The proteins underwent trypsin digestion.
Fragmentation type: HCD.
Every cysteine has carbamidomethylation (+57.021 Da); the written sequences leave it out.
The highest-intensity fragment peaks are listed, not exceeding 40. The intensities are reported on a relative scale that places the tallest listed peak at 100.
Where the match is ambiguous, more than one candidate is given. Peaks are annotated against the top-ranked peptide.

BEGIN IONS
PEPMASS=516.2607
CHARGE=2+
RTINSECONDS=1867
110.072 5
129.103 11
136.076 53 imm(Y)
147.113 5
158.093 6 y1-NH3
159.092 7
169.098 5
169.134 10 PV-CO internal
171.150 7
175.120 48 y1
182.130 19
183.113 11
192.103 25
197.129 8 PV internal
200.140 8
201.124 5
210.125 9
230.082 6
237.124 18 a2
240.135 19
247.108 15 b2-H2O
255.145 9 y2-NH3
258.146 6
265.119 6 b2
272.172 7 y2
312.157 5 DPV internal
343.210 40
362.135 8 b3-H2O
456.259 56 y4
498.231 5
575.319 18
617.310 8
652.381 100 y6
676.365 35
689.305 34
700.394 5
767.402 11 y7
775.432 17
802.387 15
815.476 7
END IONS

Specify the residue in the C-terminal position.
R (arginine).

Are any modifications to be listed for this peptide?
No modification to report.

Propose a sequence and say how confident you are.
YTDPVPSPR (good)

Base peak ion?
At m/z 652.381: y6, corresponding to the last 6 residues (PVPSPR), charge 1+.

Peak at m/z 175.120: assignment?
The ion y1 accounts for m/z 175.120: the last residue (R), charge 1+.

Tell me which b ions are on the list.
b2.